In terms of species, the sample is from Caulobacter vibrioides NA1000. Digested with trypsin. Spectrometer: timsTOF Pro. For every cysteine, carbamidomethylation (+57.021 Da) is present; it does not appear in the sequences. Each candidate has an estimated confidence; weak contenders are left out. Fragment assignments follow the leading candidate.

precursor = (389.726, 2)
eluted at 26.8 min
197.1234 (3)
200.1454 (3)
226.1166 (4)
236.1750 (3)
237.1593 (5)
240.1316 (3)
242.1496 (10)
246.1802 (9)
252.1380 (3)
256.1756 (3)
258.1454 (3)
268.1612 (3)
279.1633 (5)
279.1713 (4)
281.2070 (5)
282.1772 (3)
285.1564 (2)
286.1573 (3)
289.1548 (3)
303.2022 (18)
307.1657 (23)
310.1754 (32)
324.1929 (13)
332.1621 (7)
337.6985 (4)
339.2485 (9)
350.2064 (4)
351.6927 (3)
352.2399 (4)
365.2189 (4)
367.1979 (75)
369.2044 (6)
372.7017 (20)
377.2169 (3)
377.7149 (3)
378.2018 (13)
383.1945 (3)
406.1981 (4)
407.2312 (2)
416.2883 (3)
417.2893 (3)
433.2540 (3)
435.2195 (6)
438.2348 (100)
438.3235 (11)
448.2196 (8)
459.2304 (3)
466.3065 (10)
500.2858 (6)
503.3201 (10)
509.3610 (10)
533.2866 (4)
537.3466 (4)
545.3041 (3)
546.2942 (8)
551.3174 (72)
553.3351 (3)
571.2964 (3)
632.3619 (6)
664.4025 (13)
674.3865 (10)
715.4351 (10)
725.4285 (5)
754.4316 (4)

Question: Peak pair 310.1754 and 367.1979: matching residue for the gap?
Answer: It works out to 57.0225, which fits glycine (G) (residue mass 57.0215).

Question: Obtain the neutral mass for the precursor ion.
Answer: 777.437 Da, the result of (m/z minus 1.00728) times 2.

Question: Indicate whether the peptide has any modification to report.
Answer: No, none.

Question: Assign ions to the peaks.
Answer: 438.2348 = y4+; 367.1979 = y3+; 551.3174 = y5+; 310.1754 = y2+; 324.1929 = b3-NH3+; 664.4025 = y6+; 242.1496 = internal LAG

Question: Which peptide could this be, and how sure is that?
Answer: NLLAGYK
Estimated confidence: confident
Alternative assignments: -
Apparently also in the isolation window: VRPLAESIGVK, 3+, precursor 390.24. Ions: 246.1802 = y2+; 256.1756 = b2+; 303.2022 = y3+; 416.2883 = y4+; 503.3201 = y5+; 537.3466 = b5+; 632.3619 = y6+